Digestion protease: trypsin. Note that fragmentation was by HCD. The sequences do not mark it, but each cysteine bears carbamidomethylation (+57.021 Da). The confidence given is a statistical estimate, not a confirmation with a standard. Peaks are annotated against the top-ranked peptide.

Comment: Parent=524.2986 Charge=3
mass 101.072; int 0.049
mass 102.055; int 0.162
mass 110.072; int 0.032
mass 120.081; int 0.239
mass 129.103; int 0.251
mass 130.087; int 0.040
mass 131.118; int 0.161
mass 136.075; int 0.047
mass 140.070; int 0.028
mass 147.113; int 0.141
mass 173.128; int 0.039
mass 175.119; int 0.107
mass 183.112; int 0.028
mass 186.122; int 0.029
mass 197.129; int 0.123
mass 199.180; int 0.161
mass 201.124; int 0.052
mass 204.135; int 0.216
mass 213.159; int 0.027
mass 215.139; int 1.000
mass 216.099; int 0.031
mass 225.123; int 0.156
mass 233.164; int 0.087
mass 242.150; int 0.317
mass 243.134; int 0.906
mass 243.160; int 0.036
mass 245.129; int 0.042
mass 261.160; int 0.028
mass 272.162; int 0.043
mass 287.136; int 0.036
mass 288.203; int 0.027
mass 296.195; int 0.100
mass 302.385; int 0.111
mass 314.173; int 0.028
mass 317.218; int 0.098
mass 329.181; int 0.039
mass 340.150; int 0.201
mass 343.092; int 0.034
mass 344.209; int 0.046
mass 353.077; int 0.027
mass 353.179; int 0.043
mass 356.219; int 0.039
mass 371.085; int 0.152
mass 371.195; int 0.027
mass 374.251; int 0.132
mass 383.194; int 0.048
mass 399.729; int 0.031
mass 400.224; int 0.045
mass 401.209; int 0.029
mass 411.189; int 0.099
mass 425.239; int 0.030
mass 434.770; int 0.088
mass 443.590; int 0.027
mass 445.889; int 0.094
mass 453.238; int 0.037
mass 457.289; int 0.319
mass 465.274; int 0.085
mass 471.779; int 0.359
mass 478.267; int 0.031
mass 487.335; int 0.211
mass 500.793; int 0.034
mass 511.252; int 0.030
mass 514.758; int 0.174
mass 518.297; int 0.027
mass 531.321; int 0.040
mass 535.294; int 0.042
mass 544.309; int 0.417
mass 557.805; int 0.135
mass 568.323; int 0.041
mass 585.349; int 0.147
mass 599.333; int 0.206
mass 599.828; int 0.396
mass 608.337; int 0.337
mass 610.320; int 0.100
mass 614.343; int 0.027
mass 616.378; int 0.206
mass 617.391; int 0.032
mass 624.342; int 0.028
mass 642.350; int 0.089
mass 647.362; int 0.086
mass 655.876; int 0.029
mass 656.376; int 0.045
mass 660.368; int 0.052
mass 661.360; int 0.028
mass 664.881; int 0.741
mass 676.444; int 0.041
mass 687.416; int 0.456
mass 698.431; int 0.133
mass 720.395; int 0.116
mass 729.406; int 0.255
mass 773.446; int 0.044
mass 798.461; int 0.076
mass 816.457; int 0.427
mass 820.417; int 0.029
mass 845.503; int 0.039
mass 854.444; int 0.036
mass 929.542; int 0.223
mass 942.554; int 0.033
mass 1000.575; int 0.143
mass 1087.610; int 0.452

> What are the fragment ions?
immonium Q (101.072), immonium E (102.055), y1-18 (129.103), y1-17 (130.087), y1 (147.113), y2-17 (201.124), a2 (215.139), internal QS (216.099), b2-18 (225.123), internal LQ (242.150), b2 (243.134), internal SAL (272.162), internal QSA (287.136), internal ALE (314.173), internal LQS (329.181), y6^2+ (344.209), internal ELQ-18 (353.179), b3 (356.219), internal ELQ (371.195), y3 (374.251), y7-18^2+ (399.729), y7-17^2+ (400.224), y12^3+ (443.590), y8^2+ (465.274), y4 (487.335), y9^2+ (500.793), p-18^3+ (518.297), y10^2+ (544.309), y11-18^2+ (599.333), y11-17^2+ (599.828), y11^2+ (608.337), y5 (616.378), b6 (642.350), y12-18^2+ (655.876), y12-18^2+ 13C (656.376), y12^2+ (664.881), y6 (687.416), y13-18^2+ (720.395), y13^2+ (729.406), y7 (816.457), y8 (929.542), y9 (1000.575), y10 (1087.610)

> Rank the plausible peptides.
LELQSALEAEIRAK [almost certain]